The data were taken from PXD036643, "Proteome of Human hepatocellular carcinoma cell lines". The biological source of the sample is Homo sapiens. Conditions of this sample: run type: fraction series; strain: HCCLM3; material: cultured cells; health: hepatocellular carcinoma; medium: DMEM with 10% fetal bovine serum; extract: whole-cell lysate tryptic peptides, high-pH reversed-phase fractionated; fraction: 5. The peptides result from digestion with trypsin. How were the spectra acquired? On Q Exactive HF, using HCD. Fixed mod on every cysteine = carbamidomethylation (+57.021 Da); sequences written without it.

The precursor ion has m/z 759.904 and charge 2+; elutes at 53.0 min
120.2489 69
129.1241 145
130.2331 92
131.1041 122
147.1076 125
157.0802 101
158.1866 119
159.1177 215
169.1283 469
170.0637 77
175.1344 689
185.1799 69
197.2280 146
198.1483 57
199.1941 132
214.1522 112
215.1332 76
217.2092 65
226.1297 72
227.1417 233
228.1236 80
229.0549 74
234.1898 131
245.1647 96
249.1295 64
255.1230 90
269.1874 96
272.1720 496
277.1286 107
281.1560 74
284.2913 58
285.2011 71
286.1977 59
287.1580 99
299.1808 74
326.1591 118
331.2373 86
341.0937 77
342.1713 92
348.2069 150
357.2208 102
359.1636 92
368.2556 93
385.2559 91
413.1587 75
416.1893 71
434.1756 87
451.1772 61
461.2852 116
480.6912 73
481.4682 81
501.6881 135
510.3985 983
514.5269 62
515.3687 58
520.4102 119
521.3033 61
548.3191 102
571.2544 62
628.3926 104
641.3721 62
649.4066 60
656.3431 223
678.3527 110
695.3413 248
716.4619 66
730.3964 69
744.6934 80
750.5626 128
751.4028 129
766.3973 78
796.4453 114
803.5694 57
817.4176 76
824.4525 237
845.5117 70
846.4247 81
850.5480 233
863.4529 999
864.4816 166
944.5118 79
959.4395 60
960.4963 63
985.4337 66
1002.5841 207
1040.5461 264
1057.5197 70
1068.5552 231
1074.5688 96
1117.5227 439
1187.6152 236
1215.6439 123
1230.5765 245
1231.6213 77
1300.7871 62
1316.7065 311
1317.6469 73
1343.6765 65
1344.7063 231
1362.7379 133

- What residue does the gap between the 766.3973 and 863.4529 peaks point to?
  Subtraction gives 97.0556, which matches the residue mass of proline (P) (97.0528).

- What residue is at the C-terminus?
  R = arginine.

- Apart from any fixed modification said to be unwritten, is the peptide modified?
  No modification to report.

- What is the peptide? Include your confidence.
  SALIDRPAPFFER
ID confidence: 99%

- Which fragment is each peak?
  863.4529  y7
1117.5227  y9-NH3
1316.7065  a12
695.3413  y5
824.4525  b8
1068.5552  b10
1344.7063  b12
751.4028  parent-NH3(2+)
1215.6439  b11
385.2559  b4
846.4247  y7-NH3
766.3973  y6
1343.6765  y11-NH3

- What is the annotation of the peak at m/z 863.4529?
  The m/z 863.4529 peak is y7, meaning the last 7 residues (PAPFFER), charge 1+.